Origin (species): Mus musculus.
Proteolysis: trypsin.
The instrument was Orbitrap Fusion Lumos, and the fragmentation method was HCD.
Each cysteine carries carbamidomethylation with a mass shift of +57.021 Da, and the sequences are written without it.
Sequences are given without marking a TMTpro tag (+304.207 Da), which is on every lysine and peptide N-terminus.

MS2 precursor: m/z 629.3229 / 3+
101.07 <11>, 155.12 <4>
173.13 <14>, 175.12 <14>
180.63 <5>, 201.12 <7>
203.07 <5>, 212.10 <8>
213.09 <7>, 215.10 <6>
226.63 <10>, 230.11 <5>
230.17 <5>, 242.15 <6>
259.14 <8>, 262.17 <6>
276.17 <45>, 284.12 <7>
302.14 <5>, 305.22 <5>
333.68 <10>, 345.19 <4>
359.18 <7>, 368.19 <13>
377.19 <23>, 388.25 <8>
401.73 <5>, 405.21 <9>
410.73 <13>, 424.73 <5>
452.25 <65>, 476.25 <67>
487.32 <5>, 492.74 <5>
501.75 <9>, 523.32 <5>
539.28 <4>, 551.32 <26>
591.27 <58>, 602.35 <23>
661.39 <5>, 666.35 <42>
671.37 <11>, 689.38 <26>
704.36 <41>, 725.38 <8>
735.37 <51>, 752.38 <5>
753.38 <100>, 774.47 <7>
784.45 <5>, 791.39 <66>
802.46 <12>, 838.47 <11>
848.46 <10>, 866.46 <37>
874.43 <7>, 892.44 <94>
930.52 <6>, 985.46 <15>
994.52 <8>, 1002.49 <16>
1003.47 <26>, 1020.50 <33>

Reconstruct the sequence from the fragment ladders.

Precursor at m/z 629.3229 and 3+, hence neutral mass 1884.947 Da.

Stepping through the y ions from the C-terminus, beginning from water plus a proton (19.018):
y1 175.12: +156.10 = R
y2 276.17: +101.05 = T
y3 405.21: +129.04 = E
y4 476.25: +71.04 = A
y5 591.27: +115.02 = D
y6 704.36: +113.09 = L/I
y7 791.39: +87.03 = S
y8 892.44: +101.05 = T
y9 1020.50: +128.06 = Q
From the end of the y ladder to the whole peptide (MH+): 865.45 = an unresolved gap

b ions read from the N-terminal end; the starting point is a proton (1.007):
b1 452.25: +451.24 = M(+15.99) with the terminal +304.21
b2 551.32: +99.07 = V
b3 666.35: +115.03 = D
b4 753.38: +87.03 = S
b5 866.46: +113.08 = L/I
b6 994.52: +128.06 = Q

The spectrum is assigned to M[Oxidation]VDSLQTSLDAETR, calculated mass 1884.942 Da. Caveat: nothing in these steps tells L from I.

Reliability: confident, 99%
Interpreted peaks: 101.07 -> imm Q, 173.13 -> internal-SL-CO, 175.12 -> y1, 201.12 -> internal-SL, 203.07 -> internal-DS, 215.10 -> internal-VD, 230.11 -> y4-NH3 2+, 242.15 -> internal-LQ, 259.14 -> y2-NH3, 276.17 -> y2, 284.12 -> internal-VDS-H2O, 302.14 -> internal-VDS, 305.22 -> intact tag, 405.21 -> y3, 452.25 -> b1, 476.25 -> y4, 487.32 -> b2-CH4SO, 501.75 -> y9-H2O 2+, 523.32 -> a2, 551.32 -> b2, 591.27 -> y5, 602.35 -> b3-CH4SO, 666.35 -> b3, 689.38 -> b4-CH4SO, 704.36 -> y6, 725.38 -> a4, 735.37 -> b4-H2O, 753.38 -> b4, 791.39 -> y7, 802.46 -> b5-CH4SO, 838.47 -> a5, 848.46 -> b5-H2O, 866.46 -> b5, 874.43 -> y8-H2O, 892.44 -> y8, 930.52 -> b6-CH4SO, 994.52 -> b6, 1002.49 -> y9-H2O, 1003.47 -> y9-NH3, 1020.50 -> y9